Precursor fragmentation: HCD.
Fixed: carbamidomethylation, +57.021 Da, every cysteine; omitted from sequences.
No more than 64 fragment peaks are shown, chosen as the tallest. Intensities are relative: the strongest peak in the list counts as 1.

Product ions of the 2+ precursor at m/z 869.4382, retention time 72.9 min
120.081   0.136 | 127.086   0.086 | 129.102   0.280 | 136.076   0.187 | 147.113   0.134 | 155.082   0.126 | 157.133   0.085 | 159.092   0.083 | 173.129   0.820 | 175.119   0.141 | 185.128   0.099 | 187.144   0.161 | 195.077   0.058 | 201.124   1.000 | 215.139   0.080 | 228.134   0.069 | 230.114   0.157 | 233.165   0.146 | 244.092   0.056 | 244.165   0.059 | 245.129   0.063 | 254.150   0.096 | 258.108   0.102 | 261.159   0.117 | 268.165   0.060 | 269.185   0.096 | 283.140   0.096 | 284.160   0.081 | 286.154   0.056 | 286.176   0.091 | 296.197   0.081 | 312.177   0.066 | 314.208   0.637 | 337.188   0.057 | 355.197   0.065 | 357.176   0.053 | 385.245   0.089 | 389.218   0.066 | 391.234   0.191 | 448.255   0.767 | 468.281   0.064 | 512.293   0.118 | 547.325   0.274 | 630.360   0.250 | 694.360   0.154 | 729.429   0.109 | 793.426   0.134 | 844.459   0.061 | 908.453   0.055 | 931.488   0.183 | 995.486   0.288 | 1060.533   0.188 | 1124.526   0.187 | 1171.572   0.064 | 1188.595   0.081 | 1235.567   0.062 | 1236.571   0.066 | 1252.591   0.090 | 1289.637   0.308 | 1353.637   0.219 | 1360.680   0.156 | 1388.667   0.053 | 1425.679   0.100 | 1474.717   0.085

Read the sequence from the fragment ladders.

With a charge of 2+, the precursor at m/z 869.4382 amounts to 1736.862 Da as a neutral molecule.

y series, read from the C-terminus, starting from water plus a proton (19.018):
y1 147.113: +128.095 = K
y3 391.234: +244.121 = a gap that could be F + P, or L/I + M
y4 448.255: +57.021 = G
y5 547.325: +99.070 = V
y6 694.360: +147.035 = M(+15.99)
y7 793.426: +99.066 = V
y8 908.453: +115.027 = D
y9 995.486: +87.033 = S
y10 1124.526: +129.040 = E
y11 1252.591: +128.065 = Q
y12 1353.637: +101.046 = T
How far from the last y ion to MH+? 384.23 = residues left unassigned

Take a proton (1.007) as the start and read the b series from the N-terminus:
b2 201.124: +200.117 = a gap that could be L/I + S, or T + V
b3 314.208: +113.084 = L/I
b4 385.245: +71.037 = A

So far the sequence reads <200.117>LATQESDVM[Oxidation]VG<244.121>K, with masses in place of the unread parts. Any L could be I.

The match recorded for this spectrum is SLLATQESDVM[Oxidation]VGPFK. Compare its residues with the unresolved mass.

Gap 200.117 -> SL (200.116)
Gap 244.121 -> PF (244.121)
The whole peptide comes to 1736.865 Da, against 1736.862 measured.

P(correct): 99%
Peak labels: 147.113 is y1, 391.234 is y3, 448.255 is y4, 547.325 is y5, 694.360 is y6, 793.426 is y7, 908.453 is y8, 995.486 is y9, 1124.526 is y10, 1252.591 is y11, 1353.637 is y12, 201.124 is b2, 314.208 is b3, 385.245 is b4, 129.102 is y1-H2O, 630.360 is y6-CH4SO, 729.429 is y7-CH4SO, 844.459 is y8-CH4SO, 931.488 is y9-CH4SO, 1060.533 is y10-CH4SO, 1188.595 is y11-CH4SO, 1235.567 is y11-NH3, 1289.637 is y12-CH4SO, 1360.680 is y13-CH4SO, 296.197 is b3-H2O, 468.281 is b5-H2O, 173.129 is a2, 127.086 is GP-CO internal, 155.082 is GP internal, 157.133 is LA-CO internal, 185.128 is LA internal, 230.114 is TQ internal, 245.129 is PF internal, 254.150 is VGP internal, 258.108 is QE internal, 268.165 is LAT-H2O internal, 286.176 is LAT internal, 120.081 is immonium F, 1236.571 is y11-NH3 13C